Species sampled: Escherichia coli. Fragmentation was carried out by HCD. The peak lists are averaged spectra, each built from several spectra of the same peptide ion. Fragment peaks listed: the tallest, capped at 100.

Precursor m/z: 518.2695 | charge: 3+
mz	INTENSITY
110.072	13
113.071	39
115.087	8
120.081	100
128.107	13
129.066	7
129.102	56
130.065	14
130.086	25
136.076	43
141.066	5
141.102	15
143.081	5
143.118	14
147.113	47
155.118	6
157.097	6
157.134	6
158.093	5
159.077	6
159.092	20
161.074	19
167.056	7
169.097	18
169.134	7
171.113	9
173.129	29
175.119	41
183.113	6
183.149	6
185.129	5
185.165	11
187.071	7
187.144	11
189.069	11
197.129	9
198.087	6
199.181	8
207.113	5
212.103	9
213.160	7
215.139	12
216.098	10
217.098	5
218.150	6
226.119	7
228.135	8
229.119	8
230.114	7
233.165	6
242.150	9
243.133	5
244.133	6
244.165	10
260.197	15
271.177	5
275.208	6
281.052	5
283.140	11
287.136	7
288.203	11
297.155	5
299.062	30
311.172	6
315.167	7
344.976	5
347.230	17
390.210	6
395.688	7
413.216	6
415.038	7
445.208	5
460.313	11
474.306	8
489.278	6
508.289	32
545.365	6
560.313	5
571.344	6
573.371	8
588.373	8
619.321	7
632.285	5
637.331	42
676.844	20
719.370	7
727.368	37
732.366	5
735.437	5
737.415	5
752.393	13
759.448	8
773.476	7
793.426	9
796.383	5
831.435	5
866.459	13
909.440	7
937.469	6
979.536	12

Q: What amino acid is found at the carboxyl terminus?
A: K (lysine).

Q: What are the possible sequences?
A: VTC(+57.02)RDWFQLSLK, 0.99

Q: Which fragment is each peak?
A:
| m/z | ion |
|---|---|
| 120.081 | immonium F |
| 129.102 | y1-H2O |
| 130.086 | y1-NH3 |
| 147.113 | y1 |
| 159.092 | immonium W |
| 173.129 | a2 |
| 183.113 | b2-H2O |
| 260.197 | y2 |
| 347.230 | y3 |
| 460.313 | y4 |
| 571.344 | y5-NH3 |
| 588.373 | y5 |
| 632.285 | b5 |
| 676.844 | y10++ |
| 727.368 | y11++ |
| 735.437 | y6 |

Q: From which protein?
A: Aminopeptidase N (pepN, P04825), residues 308 to 319.

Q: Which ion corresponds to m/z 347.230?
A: The peak at m/z 347.230 is assigned to y3, which represents the last 3 residues (SLK), charge 1+.